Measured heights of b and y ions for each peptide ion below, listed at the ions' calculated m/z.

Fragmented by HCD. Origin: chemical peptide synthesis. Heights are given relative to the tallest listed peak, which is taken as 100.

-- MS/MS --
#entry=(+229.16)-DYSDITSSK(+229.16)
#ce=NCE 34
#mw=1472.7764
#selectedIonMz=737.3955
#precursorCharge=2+
345.197 <57> [b1] 376.276 <24> [y1] 463.308 <18> [y2] 508.260 <21> [b2] 550.340 <26> [y3] 595.292 <12> [b3]
651.387 <41> [y4] 710.319 <100> [b4] 764.472 <55> [y5] 823.404 <19> [b5] 879.498 <10> [y6] 924.451 <13> [b6]
966.531 <16> [y7] 1011.483 <5> [b7] 1098.515 <4> [b8] 1129.594 <17> [y8]

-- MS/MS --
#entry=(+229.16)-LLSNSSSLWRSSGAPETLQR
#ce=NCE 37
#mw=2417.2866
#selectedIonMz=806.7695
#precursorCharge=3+
175.119 <100> [y1] 303.178 <17> [y2] 343.254 <92> [b1] 456.338 <33> [b2] 517.309 <50> [y4] 543.370 <17> [b3]
657.413 <25> [b4] 687.391 <17> [b10++] 694.357 <8> [y12++] 743.405 <50> [y6] 750.900 <17> [y13++] 802.933 <17> [b13++]
814.442 <8> [y7] 831.477 <17> [b6] 838.452 <50> [b14++] 871.463 <25> [y8] 881.448 <17> [y16++] 918.509 <33> [b7]
951.500 <50> [b16++] 958.495 <25> [y9] 981.985 <25> [y18++] 1002.023 <25> [b17++] 1031.593 <33> [b8] 1038.527 <33> [y19++]
1045.527 <83> [y10] 1122.595 <25> [b19++]

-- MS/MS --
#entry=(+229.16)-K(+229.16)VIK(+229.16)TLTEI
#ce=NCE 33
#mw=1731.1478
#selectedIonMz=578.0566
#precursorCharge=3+
132.102 <25> [y1] 261.145 <8> [y2] 294.218 <58> [b1++] 343.752 <92> [b2++] 362.192 <17> [y3] 400.294 <100> [b3++]
587.428 <8> [b1] 629.447 <42> [b5++] 685.989 <83> [b6++] 686.497 <50> [b2] 736.513 <67> [b7++] 801.034 <67> [b8++]
933.582 <42> [y6] 1046.666 <17> [y7] 1145.734 <17> [y8]

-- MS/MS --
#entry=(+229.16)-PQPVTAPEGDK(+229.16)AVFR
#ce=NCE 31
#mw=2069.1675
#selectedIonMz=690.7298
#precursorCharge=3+
175.119 <27> [y1] 425.279 <100> [y5++] 455.282 <64> [b2] 511.303 <55> [y7++] 624.351 <27> [y9++] 651.403 <9> [b4]
659.869 <9> [y10++] 710.393 <9> [y11++] 752.450 <18> [b5] 808.454 <82> [y13++] 823.488 <36> [b6] 825.467 <18> [b12++]
875.001 <18> [b13++] 948.535 <45> [b14++] 1049.583 <18> [b8] 1221.631 <36> [b10] 1247.695 <18> [y9] 1615.901 <9> [y13]

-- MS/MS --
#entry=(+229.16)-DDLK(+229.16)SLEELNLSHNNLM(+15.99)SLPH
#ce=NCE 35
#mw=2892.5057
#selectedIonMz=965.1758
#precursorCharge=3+
156.077 <52> [y1] 253.130 <100> [y2] 345.197 <8> [b1] 366.214 <4> [y3] 453.246 <3> [y4] 460.224 <18> [b2]
465.787 <4> [b4++] 509.303 <4> [b5++] 539.759 <1> [y9++] 565.845 <5> [b6++] 573.308 <3> [b3] 600.281 <2> [y5]
630.366 <13> [b7++] 639.817 <2> [y11++] 694.887 <26> [b8++] 751.429 <15> [b9++] 808.451 <38> [b10++] 827.408 <1> [y7]
864.993 <19> [b11++] 908.509 <17> [b12++] 930.566 <4> [b4] 941.451 <1> [y8] 977.038 <5> [b13++] 1017.598 <2> [b5]
1034.060 <7> [b14++] 1078.510 <1> [y9] 1091.081 <14> [b15++] 1130.682 <2> [b6] 1147.623 <8> [b16++] 1165.542 <2> [y10]
1221.141 <3> [b17++] 1259.725 <3> [b7] 1264.657 <2> [b18++] 1321.199 <2> [b19++] 1388.767 <4> [b8] 1501.851 <2> [b9]
1615.894 <3> [b10] 1728.978 <2> [b11] 1816.010 <1> [b12]

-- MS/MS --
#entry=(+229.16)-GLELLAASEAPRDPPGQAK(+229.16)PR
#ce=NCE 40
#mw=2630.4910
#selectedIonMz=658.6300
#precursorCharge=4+
175.119 <5> [y1] 272.172 <8> [y2] 287.192 <7> [b1] 350.737 <1> [y4++] 400.276 <9> [b2] 443.277 <4> [y6++]
483.283 <3> [y11+++] 491.803 <27> [y7++] 506.962 <8> [y12+++] 529.318 <42> [b3] 540.330 <100> [y8++] 597.843 <1> [y9++]
626.345 <1> [y16+++] 629.430 <2> [y3] 642.402 <52> [b4] 700.467 <2> [y4] 719.417 <4> [b12++] 724.420 <3> [y11++]
755.486 <25> [b5] 759.939 <5> [y12++] 776.930 <44> [b13++] 787.449 <3> [b19+++] 824.460 <3> [y13++] 825.457 <11> [b14++]
826.524 <20> [b6] 828.525 <3> [y5] 867.976 <5> [y14++] 885.547 <5> [y6] 897.561 <7> [b7] 903.495 <7> [y15++]
939.013 <12> [y16++] 982.600 <11> [y7] 984.593 <5> [b8] 995.555 <9> [y17++] 1002.042 <1> [b18++] 1052.097 <3> [y18++]
1079.652 <34> [y8] 1113.635 <4> [b9] 1116.619 <3> [y19++] 1184.672 <3> [b10] 1194.679 <1> [y9]

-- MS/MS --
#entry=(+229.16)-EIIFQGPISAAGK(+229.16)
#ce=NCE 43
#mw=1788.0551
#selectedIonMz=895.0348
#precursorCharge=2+
359.213 <100> [b1] 376.276 <12> [y1] 433.297 <23> [y2] 472.297 <69> [b2] 504.334 <17> [y3] 575.371 <9> [y4]
585.381 <37> [b3] 662.403 <14> [y5] 732.449 <12> [b4] 775.488 <2> [y6] 860.508 <7> [b5] 872.540 <6> [y7]
917.529 <5> [b6] 929.562 <9> [y8] 1057.620 <1> [y9] 1204.689 <2> [y10]

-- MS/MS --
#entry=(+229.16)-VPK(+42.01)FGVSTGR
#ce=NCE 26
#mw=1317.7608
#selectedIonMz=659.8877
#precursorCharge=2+
175.119 <3> [y1] 329.239 <100> [b1] 333.188 <1> [y3] 400.747 <2> [b5++] 420.220 <2> [y4] 495.772 <24> [y9++]
576.310 <3> [y6] 596.397 <3> [b3] 723.378 <4> [y7] 743.465 <2> [b4] 800.487 <1> [b5] 899.555 <3> [b6]
986.587 <1> [b7] 990.537 <71> [y9] 1144.656 <2> [b9]

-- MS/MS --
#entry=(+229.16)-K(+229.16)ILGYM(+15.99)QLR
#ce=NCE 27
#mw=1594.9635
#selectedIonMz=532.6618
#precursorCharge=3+
175.119 <81> [y1] 288.203 <12> [y2] 294.218 <58> [b1++] 350.760 <86> [b2++] 407.302 <100> [b3++] 416.262 <7> [y3]
435.812 <28> [b4++] 517.344 <54> [b5++] 590.862 <40> [b6++] 654.891 <67> [b7++] 711.433 <37> [b8++] 783.382 <27> [y6]
896.466 <9> [y7] 1009.550 <7> [y8]

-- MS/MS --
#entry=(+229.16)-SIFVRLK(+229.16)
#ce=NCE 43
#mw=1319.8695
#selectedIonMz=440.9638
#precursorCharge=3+
317.202 <53> [b1] 323.234 <3> [y3++] 372.768 <3> [y4++] 376.276 <78> [y1] 416.766 <18> [b5++] 430.286 <100> [b2]
446.303 <10> [y5++] 473.308 <4> [b6++] 489.360 <56> [y2] 502.845 <6> [y6++] 577.355 <67> [b3] 676.423 <11> [b4]
891.598 <2> [y5]

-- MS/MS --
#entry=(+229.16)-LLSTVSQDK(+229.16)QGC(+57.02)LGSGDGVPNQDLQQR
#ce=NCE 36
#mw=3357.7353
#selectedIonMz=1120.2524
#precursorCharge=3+
175.119 <17> [y1] 303.178 <7> [y2] 343.254 <41> [b1] 431.236 <7> [y3] 456.338 <29> [b2] 499.754 <3> [y8++]
543.370 <15> [b3] 544.320 <60> [y4] 644.418 <17> [b4] 659.347 <8> [y5] 715.935 <12> [b9++] 743.486 <17> [b5]
779.964 <18> [b10++] 787.406 <6> [y6] 808.475 <9> [b11++] 830.518 <7> [b6] 888.490 <27> [b12++] 901.449 <6> [y7]
945.032 <12> [b13++] 958.577 <5> [b7] 973.543 <12> [b14++] 998.501 <89> [y8] 1017.059 <11> [b15++] 1045.569 <5> [b16++]
1073.604 <39> [b8] 1097.570 <4> [y9] 1103.083 <70> [b17++] 1131.594 <34> [b18++] 1143.577 <42> [y19++] 1154.591 <100> [y10]
1181.128 <36> [b19++] 1201.090 <5> [y20++] 1265.119 <3> [y21++] 1269.618 <5> [y11] 1286.676 <3> [b21++] 1308.635 <11> [y22++]
1326.640 <10> [y12] 1350.705 <2> [b22++] 1358.170 <4> [y23++] 1408.219 <8> [b23++] 1408.693 <12> [y24++] 1413.672 <6> [y13]
1430.862 <2> [b9] 1470.693 <16> [y14] 1508.751 <10> [y26++] 1558.921 <2> [b10] 1583.777 <8> [y15] 1592.819 <6> [b26++]
1743.808 <3> [y16] 1800.829 <7> [y17]

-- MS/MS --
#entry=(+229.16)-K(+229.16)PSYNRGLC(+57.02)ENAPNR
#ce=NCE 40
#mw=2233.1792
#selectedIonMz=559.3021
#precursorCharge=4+
175.119 <71> [y1] 193.611 <5> [y3++] 229.130 <8> [y4++] 289.162 <6> [y2] 294.218 <51> [b1++] 342.744 <1> [b2++]
386.215 <41> [y3] 386.260 <11> [b3++] 402.245 <10> [b6+++] 421.252 <3> [b7+++] 457.252 <28> [y4] 458.947 <8> [b8+++]
467.792 <14> [b4++] 512.290 <10> [b9+++] 524.813 <18> [b5++] 555.305 <44> [b10+++] 571.295 <42> [y5] 587.428 <16> [b1]
593.319 <85> [b11+++] 616.998 <27> [b12+++] 650.812 <3> [y11++] 687.363 <15> [b14+++] 687.917 <2> [b8++] 700.337 <23> [y6]
732.344 <7> [y12++] 775.860 <14> [y13++] 824.386 <100> [y14++] 832.453 <18> [b10++] 860.368 <28> [y7] 889.475 <27> [b11++]
924.993 <10> [b12++] 973.452 <9> [y8] 1030.474 <29> [y9]

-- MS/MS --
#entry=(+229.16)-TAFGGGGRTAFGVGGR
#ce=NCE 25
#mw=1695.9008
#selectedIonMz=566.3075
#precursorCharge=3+
175.119 <49> [y1] 194.619 <2> [y4++] 232.140 <5> [y2] 289.162 <21> [y3] 296.664 <8> [y6++] 331.218 <22> [b1]
382.706 <7> [y8++] 388.230 <10> [y4] 402.255 <19> [b2] 445.252 <41> [y5] 467.259 <100> [b8++] 489.267 <8> [y10++]
517.778 <21> [y11++] 549.323 <22> [b3] 553.301 <27> [b10++] 574.800 <21> [y13++] 592.320 <47> [y6] 606.345 <10> [b4]
626.835 <23> [b11++] 648.334 <22> [y14++] 655.346 <34> [b12++] 663.366 <43> [b5] 683.852 <44> [y15++] 704.880 <73> [b13++]
720.388 <9> [b6] 733.391 <41> [b14++] 761.902 <78> [b15++] 764.405 <53> [y8] 777.409 <8> [b7]